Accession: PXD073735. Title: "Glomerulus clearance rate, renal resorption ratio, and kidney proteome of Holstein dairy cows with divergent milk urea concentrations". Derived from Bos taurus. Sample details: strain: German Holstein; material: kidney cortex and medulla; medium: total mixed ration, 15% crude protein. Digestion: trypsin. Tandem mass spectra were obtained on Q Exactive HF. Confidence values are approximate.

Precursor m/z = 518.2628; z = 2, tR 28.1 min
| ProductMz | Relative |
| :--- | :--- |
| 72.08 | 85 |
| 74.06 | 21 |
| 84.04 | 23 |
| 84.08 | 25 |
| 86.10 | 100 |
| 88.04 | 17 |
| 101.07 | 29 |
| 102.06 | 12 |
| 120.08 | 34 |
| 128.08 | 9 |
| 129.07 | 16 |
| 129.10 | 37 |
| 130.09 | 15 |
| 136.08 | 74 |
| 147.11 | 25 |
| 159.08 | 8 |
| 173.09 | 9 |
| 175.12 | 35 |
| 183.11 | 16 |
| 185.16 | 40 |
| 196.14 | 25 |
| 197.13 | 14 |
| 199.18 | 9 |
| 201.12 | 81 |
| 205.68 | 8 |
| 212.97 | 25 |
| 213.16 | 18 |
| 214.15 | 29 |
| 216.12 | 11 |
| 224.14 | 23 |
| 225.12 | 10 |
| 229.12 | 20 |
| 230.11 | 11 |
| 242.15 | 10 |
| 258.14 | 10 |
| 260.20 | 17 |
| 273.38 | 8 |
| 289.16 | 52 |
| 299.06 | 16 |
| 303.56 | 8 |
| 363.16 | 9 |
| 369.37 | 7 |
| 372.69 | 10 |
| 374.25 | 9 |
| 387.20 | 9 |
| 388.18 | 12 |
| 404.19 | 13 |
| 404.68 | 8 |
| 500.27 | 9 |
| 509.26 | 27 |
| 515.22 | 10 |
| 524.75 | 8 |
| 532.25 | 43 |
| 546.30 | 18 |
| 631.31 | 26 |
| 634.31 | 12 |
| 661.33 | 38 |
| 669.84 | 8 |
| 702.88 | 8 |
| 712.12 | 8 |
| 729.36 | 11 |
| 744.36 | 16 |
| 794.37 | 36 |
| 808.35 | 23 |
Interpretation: QLYVQDNR
Est. probability: 0.99
Mods: none
Calculated monoisotopic mass: 1034.5145 Da
Error: -3.3 ppm
Explained intensity: 48%
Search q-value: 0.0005
Protein's organism: Bos taurus
Observed mass: 1034.511 Da
Peak annotations: 175.12 y1 +R | 289.16 y2 +N | 404.19 y3 +D | 532.25 y4 +Q | 631.31 y5 +V | 794.37 y6 +Y | 242.15 b2 +QL | 515.22 y4-NH3 | 224.14 b2-H2O | 225.12 b2-NH3 | 387.20 b3-H2O | 388.18 b3-NH3 | 729.36 b6-H2O | 101.07 a1 | 214.15 a2 | 509.26 parent-H2O 2+ | 72.08 immonium V | 84.04 immonium Q-NH3 | 86.10 immonium L/I | 88.04 immonium D | 136.08 immonium Y